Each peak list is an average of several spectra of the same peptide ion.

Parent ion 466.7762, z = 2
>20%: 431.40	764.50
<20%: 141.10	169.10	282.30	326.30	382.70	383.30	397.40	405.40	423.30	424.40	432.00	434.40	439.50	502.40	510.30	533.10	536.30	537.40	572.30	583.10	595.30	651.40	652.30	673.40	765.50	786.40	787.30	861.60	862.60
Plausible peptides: {"APLDIYLK": "99%"}
Modifications: none
Theoretical neutral mass: 931.5379 Da
From protein: Alanine racemase, catabolic (dadX, P29012)
Position in protein: 116-123
Taxon: Escherichia coli
Assignments: 423.30 (y3 +YLK) | 536.30 (y4 +I) | 651.40 (y5 +D) | 764.50 (y6 +L) | 382.70 (y6(2+)) | 861.60 (y7 +P) | 431.40 (y7(2+)) | 169.10 (b2 +AP) | 397.40 (b4 +LD) | 510.30 (b5 +I) | 673.40 (b6 +Y) | 786.40 (b7 +L) | 537.40 (y4+i) | 652.30 (y5+i) | 765.50 (y6+i) | 787.30 (b7+i) | 862.60 (y7+i)

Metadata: The sample was obtained from Escherichia coli. MS2 fragmentation method: CID. Fragments were measured at unit resolution, so match them within 0.5 m/z.